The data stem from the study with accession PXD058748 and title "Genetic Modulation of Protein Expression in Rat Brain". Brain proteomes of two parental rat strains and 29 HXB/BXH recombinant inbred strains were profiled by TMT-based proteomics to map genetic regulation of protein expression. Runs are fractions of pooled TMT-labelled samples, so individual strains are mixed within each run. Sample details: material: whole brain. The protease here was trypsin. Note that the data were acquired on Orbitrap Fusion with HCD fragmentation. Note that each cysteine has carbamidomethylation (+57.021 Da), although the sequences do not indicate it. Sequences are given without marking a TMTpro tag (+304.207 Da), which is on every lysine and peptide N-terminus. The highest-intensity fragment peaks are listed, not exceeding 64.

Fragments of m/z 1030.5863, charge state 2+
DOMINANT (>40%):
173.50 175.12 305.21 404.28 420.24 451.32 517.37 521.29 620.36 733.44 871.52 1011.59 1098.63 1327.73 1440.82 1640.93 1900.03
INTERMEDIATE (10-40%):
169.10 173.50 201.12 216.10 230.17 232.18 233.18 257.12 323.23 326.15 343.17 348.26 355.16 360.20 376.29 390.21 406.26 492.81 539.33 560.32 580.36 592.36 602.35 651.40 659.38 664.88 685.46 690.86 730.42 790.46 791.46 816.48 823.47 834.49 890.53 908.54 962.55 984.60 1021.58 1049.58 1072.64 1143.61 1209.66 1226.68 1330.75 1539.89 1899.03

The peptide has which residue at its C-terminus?
That is arginine (R).

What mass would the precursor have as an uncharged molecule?
Result 2059.158 Da; calc: (m/z − 1.00728) × 2.

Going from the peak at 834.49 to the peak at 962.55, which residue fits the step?
The difference is 128.06, which corresponds to glutamine (Q), residue mass 128.06.

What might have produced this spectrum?
DTVLTQSPALAVSLGQR, 0.99

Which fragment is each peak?
- 175.12: y1 +R
- 360.20: y3 +GQ
- 560.32: y5 +SL
- 659.38: y6 +V
- 730.42: y7 +A
- 1011.59: y10 +PAL
- 1098.63: y11 +S
- 1226.68: y12 +Q
- 1327.73: y13 +T
- 1440.82: y14 +L
- 1539.89: y15 +V
- 1640.93: y16 +T
- 420.24: b1 +D
- 521.29: b2 +T
- 620.36: b3 +V
- 733.44: b4 +L
- 834.49: b5 +T
- 962.55: b6 +Q
- 1049.58: b7 +S
- 1330.75: b10 +PAL
- 343.17: y3-NH3
- 1209.66: y12-NH3
- 602.35: b3-H2O
- 816.48: b5-H2O
- 592.36: a3
- 1021.58: prec-H2O++
- 169.10: internal PA
- 201.12: internal TV
- 216.10: internal QS
- 305.21: whole tag

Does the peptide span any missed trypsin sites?
No site was missed.

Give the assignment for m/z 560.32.
Ion: y5. m/z: 560.32. Corresponds to the last 5 residues (SLGQR), charge 1+.